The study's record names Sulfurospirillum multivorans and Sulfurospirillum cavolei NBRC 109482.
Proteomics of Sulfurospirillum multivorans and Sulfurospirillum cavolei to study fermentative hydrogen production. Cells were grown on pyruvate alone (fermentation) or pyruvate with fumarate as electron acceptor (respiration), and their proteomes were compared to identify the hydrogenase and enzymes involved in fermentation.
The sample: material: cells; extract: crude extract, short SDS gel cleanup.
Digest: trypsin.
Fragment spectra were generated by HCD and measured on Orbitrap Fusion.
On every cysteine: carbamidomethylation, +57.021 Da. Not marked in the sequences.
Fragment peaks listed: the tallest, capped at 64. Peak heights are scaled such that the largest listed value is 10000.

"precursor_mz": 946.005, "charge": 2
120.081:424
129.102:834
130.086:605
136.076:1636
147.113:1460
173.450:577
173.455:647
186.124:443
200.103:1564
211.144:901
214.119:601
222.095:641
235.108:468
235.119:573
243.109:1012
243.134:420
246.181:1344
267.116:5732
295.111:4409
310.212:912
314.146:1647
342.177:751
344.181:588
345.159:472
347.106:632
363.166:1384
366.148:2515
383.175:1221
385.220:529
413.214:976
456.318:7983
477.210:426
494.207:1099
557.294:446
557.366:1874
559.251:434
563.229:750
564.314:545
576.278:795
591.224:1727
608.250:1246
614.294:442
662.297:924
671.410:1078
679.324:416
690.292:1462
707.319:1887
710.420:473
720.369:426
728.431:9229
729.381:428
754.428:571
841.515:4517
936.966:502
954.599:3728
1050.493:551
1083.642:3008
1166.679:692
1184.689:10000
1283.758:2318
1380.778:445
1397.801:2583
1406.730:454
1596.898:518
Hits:
- MYAQNVTELIGNTPLVK (confidence 0.99)
PTMs: none
Formula: C84H139N21O26S
Backbone bonds with an ion: 14 of 16
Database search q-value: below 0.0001
Precursor neutral mass: 1889.995 Da
Interpreted peaks: {"y1-H2O": 129.102, "y1-NH3": 130.086, "Imm-Y": 136.076, "y1": 147.113, "NV-CO internal": 186.124, "AQ internal": 200.103, "PL internal": 211.144, "NV internal": 214.119, "YA internal": 235.108, "QN internal": 243.109, "EL internal": 243.134, "y2": 246.181, "a2": 267.116, "b2": 295.111, "PLV internal": 310.212, "AQN internal": 314.146, "QNV internal": 342.177, "TEL internal": 344.181, "YAQ internal": 363.166, "b3": 366.148, "AQNV internal": 413.214, "y4": 456.318, "YAQN internal": 477.210, "b4": 494.207, "y5": 557.366, "b5-NH3": 591.224, "b5": 608.250, "y6": 671.410, "a6": 679.324, "b6-NH3": 690.292, "b6": 707.319, "y7-H2O": 710.420, "y7": 728.431, "y14-H2O++": 754.428, "y8": 841.515, "y9": 954.599, "b9": 1050.493, "y10": 1083.642, "y11-H2O": 1166.679, "y11": 1184.689, "y12": 1283.758, "y13-NH3": 1380.778, "y13": 1397.801, "y15": 1596.898}